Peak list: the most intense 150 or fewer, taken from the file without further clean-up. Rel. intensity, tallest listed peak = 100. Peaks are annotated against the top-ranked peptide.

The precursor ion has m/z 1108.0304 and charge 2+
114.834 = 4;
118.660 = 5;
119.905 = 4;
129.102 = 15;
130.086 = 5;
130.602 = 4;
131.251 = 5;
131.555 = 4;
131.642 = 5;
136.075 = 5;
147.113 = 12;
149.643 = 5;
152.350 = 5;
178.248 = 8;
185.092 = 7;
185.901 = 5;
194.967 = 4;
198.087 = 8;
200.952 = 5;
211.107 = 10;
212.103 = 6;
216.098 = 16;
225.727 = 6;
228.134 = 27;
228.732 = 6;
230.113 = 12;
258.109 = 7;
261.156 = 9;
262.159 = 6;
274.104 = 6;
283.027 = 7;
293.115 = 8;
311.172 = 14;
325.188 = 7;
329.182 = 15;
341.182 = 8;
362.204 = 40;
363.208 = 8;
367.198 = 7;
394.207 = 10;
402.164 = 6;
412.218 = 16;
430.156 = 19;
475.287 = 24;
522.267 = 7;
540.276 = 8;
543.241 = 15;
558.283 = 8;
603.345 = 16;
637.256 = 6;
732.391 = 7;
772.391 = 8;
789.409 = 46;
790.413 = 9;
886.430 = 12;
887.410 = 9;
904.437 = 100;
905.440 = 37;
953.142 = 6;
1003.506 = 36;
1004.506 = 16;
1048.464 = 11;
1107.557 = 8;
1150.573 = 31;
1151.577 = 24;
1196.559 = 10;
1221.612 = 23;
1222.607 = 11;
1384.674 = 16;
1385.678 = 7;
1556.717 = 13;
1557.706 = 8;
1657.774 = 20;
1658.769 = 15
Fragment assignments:
904.437,y_8
789.409,y_7
362.204,y_3
905.440,y_8 isotope
1003.506,y_9
1150.573,y_10
228.134,b_2
475.287,y_4
1151.577,y_10 isotope
1221.612,y_11
1657.774,y_15
430.156,int(N(+0.98)GEQ)
1004.506,y_9 isotope
216.098,int(NT)
412.218,b_4-H2O
603.345,y_5
1384.674,y_12
1658.769,y_15 isotope
129.102,y_1-H2O
329.182,b_3
311.172,b_3-H2O
1556.717,y_14
886.430,y_8-H2O
230.113,int(TQ)
147.113,y_1
1048.464,b_10-NH3
1222.607,y_11 isotope
211.107,b_2-NH3
887.410,y_8-NH3
790.413,y_7 isotope
261.156,y_2
198.087,int(NT-H2O)
540.276,b_5-H2O
558.283,b_5
363.208,y_3 isotope
772.391,y_7-NH3
732.391,y_6
258.109,int(EQ)
1385.678,y_12 isotope
402.164,int(QTGD)
274.104,int(TGD)
212.103,int(TQ-H2O)
136.075,imm Y
130.086,y_1-NH3
Top hit: LNTTQTGDYAFVN(+0.98)GEQITNK (confident)
Modifications: deamidation on N13 | Chemical formula: C95H147N25O36 | Monoisotopic mass: 2214.0441 Da | Matched intensity: 80% | Backbone bonds with an ion: 16 of 19 | Neutral mass: 2214.046 Da

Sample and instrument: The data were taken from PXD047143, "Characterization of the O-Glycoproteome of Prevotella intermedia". The sample was prepared from Prevotella intermedia ATCC 25611 = DSM 20706. Sample conditions: strain: ATCC 25611. Protease: trypsin. Spectra from Orbitrap Fusion Lumos.